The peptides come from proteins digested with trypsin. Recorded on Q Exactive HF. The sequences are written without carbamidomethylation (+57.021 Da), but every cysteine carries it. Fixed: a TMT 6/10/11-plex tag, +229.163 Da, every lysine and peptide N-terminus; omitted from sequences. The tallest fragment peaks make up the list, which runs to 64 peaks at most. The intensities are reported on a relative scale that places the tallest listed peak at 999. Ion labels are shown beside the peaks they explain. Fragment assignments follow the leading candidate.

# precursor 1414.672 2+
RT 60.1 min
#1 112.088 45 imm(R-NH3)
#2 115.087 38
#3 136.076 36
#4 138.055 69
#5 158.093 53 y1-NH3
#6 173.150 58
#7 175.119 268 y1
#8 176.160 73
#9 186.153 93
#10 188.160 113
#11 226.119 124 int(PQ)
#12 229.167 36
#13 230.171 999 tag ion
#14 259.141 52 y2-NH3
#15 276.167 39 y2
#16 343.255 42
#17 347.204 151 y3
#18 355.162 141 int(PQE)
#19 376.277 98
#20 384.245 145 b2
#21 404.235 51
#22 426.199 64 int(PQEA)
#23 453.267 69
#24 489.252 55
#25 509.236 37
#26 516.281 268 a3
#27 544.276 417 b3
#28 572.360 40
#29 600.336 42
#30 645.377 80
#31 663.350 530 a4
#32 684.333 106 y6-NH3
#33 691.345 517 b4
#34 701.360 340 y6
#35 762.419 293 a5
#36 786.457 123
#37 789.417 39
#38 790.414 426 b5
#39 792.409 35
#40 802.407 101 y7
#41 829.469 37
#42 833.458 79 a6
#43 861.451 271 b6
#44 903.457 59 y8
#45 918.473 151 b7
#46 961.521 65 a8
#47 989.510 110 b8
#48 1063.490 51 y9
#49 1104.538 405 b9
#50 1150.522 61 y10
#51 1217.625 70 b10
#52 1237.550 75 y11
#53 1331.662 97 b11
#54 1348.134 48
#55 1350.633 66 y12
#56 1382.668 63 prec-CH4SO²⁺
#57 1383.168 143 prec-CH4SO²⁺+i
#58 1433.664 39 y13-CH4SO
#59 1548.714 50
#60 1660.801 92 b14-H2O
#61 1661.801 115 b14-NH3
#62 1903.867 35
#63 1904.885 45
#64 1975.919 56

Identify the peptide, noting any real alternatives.
PGCFVAGADINM(+15.99)LSSCTTPQEATR
Confidence: secure

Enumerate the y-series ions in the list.
y1, y2, y3, y6, y7, y8, y9, y10, y11 and y12.

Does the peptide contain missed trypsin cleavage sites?
The peptide contains none.